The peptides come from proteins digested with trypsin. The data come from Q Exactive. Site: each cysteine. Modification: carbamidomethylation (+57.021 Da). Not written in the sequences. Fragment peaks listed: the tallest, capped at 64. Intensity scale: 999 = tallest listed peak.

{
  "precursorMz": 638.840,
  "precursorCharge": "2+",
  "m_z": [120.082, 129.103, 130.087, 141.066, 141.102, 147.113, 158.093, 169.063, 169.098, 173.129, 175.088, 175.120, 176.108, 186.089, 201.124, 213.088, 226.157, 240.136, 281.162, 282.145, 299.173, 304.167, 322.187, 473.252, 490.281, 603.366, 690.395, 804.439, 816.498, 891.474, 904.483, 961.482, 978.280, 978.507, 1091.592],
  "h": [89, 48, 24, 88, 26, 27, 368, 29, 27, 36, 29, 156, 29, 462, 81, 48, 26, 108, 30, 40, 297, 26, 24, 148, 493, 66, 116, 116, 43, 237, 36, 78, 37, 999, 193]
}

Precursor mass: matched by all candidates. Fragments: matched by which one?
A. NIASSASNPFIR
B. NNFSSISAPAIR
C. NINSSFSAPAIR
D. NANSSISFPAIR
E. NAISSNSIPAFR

E; NAISSNSIPAFR.

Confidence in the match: confident
What each peak is:
- Imm-F, 120.082
- int(PA-CO), 141.102
- a2, 158.093
- b2-NH3, 169.063
- int(PA), 169.098
- int(IS-CO), 173.129
- y1, 175.120
- b2, 186.089
- int(IS), 201.124
- b3-H2O, 281.162
- b3-NH3, 282.145
- b3, 299.173
- y2, 322.187
- y4-NH3, 473.252
- y4, 490.281
- y5, 603.366
- y6, 690.395
- y7, 804.439
- y8, 891.474
- y9-NH3, 961.482
- y9, 978.507
- y10, 1091.592